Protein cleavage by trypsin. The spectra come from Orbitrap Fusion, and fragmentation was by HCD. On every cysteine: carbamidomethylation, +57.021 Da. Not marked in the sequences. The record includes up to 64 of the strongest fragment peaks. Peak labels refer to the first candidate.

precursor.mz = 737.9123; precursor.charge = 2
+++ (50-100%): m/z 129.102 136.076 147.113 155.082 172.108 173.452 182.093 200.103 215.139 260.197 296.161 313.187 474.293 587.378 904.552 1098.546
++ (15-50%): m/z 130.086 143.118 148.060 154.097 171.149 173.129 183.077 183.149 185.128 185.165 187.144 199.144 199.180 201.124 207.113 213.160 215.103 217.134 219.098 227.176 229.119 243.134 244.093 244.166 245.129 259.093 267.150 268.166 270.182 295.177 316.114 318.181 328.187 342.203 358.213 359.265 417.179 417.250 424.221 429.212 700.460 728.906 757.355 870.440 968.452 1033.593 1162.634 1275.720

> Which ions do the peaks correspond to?
y1-18 = 129.102, y1-17 = 130.086, y1 = 147.113, a2 = 172.108, b2-18 = 182.093, b2-17 = 183.077, internal AI = 185.128, internal VL-28 = 185.165, internal IL-28 = 199.180, b2 = 200.103, internal LD-28 = 201.124, internal VL = 213.160, internal DV = 215.103, internal IE-28 = 215.139, internal IL = 227.176, internal LD = 229.119, internal IE = 243.134, internal EE = 259.093, y2 = 260.197, b3-18 = 295.177, b3-17 = 296.161, b3 = 313.187, internal EEG = 316.114, internal GFI = 318.181, internal LDV = 328.187, internal ILD = 342.203, y3 = 359.265, b4-18 = 424.221, y4 = 474.293, y5 = 587.378, y6 = 700.460, p-18^2 = 728.906, b7-18 = 757.355, b8-18 = 870.440, y8 = 904.552, y9 = 1033.593, b10-18 = 1098.546, y10 = 1162.634, y11 = 1275.720

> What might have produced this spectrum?
* QAIEEGFILDVLK (confidence 99%)

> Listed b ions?
b2 and b3.

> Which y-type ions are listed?
y1, y2, y3, y4, y5, y6, y8, y9, y10 and y11.